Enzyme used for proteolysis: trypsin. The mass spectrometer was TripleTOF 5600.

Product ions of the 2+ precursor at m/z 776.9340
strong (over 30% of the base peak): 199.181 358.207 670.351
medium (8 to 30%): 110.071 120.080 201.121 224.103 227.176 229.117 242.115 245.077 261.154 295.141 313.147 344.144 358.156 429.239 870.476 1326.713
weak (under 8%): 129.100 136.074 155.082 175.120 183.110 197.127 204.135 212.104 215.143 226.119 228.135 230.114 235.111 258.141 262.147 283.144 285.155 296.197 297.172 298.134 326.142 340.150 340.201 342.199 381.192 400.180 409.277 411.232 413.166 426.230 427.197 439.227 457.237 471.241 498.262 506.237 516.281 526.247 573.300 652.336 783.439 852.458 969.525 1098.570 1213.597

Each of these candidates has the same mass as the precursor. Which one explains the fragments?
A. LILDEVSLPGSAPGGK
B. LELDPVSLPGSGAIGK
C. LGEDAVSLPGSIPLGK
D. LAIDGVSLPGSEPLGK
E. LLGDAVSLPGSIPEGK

Select A (LILDEVSLPGSAPGGK).

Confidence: secure
Fragment annotation:
ion	m/z
internal PG	155.082
a_2	199.181
y_2	204.135
internal PGG	212.104
internal PGS-H2O	224.103
internal APG	226.119
b_2	227.176
internal LD	229.117
internal PGS	242.115
internal DE	245.077
y_3	261.154
internal ILD	342.199
internal DEV	344.144
y_4	358.207
y_5	429.239
y_6-H2O	498.262
y_6	516.281
y_7	573.300
y_8-H2O	652.336
y_8	670.351
y_9	783.439
y_10-H2O	852.458
y_10	870.476
y_11	969.525
y_12	1098.570
y_13	1213.597
y_14	1326.713